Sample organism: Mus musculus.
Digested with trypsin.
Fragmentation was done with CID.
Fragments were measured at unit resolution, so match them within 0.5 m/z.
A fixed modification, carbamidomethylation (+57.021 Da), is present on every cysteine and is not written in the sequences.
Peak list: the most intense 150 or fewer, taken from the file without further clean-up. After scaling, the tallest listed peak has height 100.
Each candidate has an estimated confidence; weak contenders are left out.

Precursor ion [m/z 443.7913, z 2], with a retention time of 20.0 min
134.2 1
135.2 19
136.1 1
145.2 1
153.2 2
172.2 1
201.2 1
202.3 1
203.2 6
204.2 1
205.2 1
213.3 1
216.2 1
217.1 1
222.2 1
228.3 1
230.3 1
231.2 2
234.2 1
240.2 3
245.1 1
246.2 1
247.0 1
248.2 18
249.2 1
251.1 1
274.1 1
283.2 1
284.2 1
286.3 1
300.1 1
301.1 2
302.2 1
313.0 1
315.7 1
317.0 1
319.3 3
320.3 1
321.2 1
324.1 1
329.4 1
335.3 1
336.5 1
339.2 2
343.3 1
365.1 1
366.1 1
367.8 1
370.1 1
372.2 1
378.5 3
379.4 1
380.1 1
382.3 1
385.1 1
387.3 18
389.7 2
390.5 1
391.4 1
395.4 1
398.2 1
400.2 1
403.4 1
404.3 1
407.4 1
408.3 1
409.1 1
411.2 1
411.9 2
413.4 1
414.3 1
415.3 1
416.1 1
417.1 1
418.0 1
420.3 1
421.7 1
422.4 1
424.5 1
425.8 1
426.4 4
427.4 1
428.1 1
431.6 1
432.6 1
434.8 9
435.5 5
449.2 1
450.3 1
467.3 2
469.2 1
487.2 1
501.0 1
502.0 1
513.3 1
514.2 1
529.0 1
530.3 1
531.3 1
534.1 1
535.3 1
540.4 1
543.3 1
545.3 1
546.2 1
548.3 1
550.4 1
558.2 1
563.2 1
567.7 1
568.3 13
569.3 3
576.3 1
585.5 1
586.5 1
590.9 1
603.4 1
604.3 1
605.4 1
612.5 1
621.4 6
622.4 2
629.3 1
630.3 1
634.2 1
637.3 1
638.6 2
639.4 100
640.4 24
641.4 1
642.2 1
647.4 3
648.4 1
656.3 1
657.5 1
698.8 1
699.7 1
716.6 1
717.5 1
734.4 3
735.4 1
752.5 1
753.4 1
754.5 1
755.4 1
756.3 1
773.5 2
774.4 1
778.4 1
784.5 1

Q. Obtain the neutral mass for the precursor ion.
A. M = (m/z − 1.00728) × 2 = 885.568 Da.

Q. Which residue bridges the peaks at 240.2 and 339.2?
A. Observed difference: 99.0. Matching residue: valine (V). Residue mass: 99.1.

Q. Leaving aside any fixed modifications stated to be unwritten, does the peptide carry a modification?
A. Yes, it carries a heavy SILAC label on K2 and a heavy SILAC label on K8.

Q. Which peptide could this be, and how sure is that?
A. LK(+6.02)ATQVSK(+6.02)
Reliability: 99%

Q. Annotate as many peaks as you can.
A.
| m/z | ion |
|---|---|
| 240.2 | y2 |
| 339.2 | y3 |
| 568.3 | y5 |
| 639.4 | y6 |
| 773.5 | y7 |
| 387.3 | y7++ |
| 248.2 | b2 |
| 319.3 | b3 |
| 647.4 | b6 |
| 734.4 | b7 |
| 135.2 | y1-H2O |
| 621.4 | y6-H2O |
| 301.1 | b3-H2O |
| 434.8 | precursor-H2O++ |
| 569.3 | y5 M+1 |
| 622.4 | y6-H2O M+1 |
| 640.4 | y6 M+1 |
| 648.4 | b6 M+1 |
| 735.4 | b7 M+1 |
| 774.4 | y7 M+1 |

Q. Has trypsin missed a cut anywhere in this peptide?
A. No.

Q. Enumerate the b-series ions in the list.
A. b2, b3, b6 and b7.